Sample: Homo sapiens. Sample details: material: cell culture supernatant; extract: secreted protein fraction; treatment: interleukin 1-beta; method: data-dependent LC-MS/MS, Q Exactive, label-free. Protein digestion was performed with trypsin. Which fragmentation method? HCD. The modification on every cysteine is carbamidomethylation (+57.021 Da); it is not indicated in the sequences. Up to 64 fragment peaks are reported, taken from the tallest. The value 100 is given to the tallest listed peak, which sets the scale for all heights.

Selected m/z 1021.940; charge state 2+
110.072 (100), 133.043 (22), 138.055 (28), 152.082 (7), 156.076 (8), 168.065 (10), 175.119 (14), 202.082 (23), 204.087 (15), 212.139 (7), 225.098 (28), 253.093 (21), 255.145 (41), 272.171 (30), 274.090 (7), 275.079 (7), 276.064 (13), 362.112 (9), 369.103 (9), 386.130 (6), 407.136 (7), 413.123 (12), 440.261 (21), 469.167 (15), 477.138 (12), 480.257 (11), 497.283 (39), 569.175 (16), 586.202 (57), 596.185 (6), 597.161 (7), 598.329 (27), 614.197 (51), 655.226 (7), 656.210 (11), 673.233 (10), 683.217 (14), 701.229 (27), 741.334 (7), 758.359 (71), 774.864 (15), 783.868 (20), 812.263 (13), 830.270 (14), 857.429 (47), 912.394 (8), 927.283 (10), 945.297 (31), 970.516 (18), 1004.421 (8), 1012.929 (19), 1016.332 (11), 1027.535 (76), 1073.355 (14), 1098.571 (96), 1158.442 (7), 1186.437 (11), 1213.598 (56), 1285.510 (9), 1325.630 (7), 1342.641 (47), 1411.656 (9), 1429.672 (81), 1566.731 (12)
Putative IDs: {"SNCDHSEDAGLVCTGPAPR": "99%"}
PTMs: only the fixed ones; Elemental formula: C80H127N27O32S2; Monoisotopic mass: 2041.8582 Da; Protein: Soluble scavenger receptor cysteine-rich domain-containing protein SSC5D (SSC5D, A1L4H1); Taxon: Homo sapiens; Order taken from the database: S1-N2, P16-A17
Fragment annotation:
| m/z | ion |
|---|---|
| 175.119 | y1 +R |
| 272.171 | y2 +P |
| 440.261 | y4 +PA |
| 497.283 | y5 +G |
| 598.329 | y6 +T |
| 758.359 | y7 +C |
| 857.429 | y8 +V |
| 970.516 | y9 +L |
| 1027.535 | y10 +G |
| 1098.571 | y11 +A |
| 1213.598 | y12 +D |
| 1342.641 | y13 +E |
| 1429.672 | y14 +S |
| 1566.731 | y15 +H |
| 783.868 | y15(2+) |
| 202.082 | b2 +SN |
| 362.112 | b3 +C |
| 477.138 | b4 +D |
| 614.197 | b5 +H |
| 701.229 | b6 +S |
| 830.270 | b7 +E |
| 945.297 | b8 +D |
| 1016.332 | b9 +A |
| 1073.355 | b10 +G |
| 1186.437 | b11 +L |
| 1285.510 | b12 +V |
| 255.145 | y2-17 |
| 480.257 | y5-17 |
| 741.334 | y7-17 |
| 1411.656 | y14-18 |
| 774.864 | y15-18(2+) |
| 912.394 | y17-18(2+) |
| 596.185 | b5-18 |
| 683.217 | b6-18 |
| 812.263 | b7-18 |
| 927.283 | b8-18 |
| 586.202 | a5 |
| 673.233 | a6 |
| 1158.442 | a11 |
| 1012.929 | precursor-18(2+) |
| 225.098 | internal HS |
| 253.093 | internal DH |
| 275.079 | internal NC |
| 276.064 | internal CD |
| 413.123 | internal CDH |
| 469.167 | internal DHSE |
| 110.072 | H immonium |
| 133.043 | C(cam) immonium |